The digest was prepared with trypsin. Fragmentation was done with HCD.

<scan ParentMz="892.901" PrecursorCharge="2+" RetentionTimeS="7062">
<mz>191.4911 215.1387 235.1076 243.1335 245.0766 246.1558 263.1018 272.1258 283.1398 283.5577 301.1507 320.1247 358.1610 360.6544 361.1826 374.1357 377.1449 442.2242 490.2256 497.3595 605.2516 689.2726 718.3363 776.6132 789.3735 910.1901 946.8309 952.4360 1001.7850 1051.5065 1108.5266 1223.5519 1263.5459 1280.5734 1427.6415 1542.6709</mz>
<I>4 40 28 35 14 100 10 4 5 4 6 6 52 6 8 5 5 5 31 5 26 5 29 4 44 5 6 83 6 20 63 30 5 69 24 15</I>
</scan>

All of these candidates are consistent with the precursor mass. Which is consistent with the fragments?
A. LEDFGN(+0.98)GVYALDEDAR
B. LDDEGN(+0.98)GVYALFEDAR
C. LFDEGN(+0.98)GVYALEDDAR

A, LEDFGN(+0.98)GVYALDEDAR. Matched b and y fragment ions: 15 for A, 3 for B and 10 for C.

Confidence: confident, 99%
Assignments: 246.1558 [y2]; 952.4360 [y8]; 1280.5734 [y12]; 1108.5266 [y10]; 358.1610 [b3]; 789.3735 [y7]; 215.1387 [a2]; 243.1335 [b2]; 490.2256 [y4]; 1223.5519 [y11]; 718.3363 [y6]; 235.1076 [internal-YA]; 605.2516 [y5]; 1427.6415 [y13]; 1051.5065 [y9]; 1542.6709 [y14]; 245.0766 [internal-ED]; 263.1018 [internal-DF]; 361.1826 [y3]; 320.1247 [internal-DFG]; 377.1449 [internal-FGN(+0.98)G]; 1263.5459 [y12-NH3]; 272.1258 [internal-N(+0.98)GV]